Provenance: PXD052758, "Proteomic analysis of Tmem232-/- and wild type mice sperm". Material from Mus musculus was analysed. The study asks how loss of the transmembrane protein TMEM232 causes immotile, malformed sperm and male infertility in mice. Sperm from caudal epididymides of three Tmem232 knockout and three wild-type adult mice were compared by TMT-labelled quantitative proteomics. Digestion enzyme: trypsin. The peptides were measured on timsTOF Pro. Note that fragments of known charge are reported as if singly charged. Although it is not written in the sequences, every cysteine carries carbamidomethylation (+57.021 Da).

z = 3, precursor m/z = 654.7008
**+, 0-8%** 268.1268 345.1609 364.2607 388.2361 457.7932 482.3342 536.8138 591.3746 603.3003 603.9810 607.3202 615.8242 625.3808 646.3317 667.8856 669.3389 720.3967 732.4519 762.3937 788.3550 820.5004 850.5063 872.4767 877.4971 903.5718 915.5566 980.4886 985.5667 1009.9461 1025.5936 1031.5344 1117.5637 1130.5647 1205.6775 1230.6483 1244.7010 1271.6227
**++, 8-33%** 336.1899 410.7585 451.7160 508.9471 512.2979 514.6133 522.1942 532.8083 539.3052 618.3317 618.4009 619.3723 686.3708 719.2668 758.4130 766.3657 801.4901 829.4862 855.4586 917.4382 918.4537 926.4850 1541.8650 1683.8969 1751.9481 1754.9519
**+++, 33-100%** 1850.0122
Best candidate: LPPLPLTLSLCAFLNHR - fairly confident, 90%
Molecular formula: C91H148N24O22S | Monoisotopic mass: 1961.0921 Da | Matched intensity: 18% | Taxon: Mus musculus | Observed mass: 1961.081 Da | Order not fixed by the main ion series: L1-P2, P3-T7, S9-L10, L14-R17
Assigned peaks:
y7	917.4382
y15	1751.9481
y4	539.3052
y5	686.3708
y10²⁺	615.8242
y9	1117.5637
b7	732.4519
y10-NH3²⁺	607.3202
y5-NH3	669.3389
y10	1230.6483
b11	1205.6775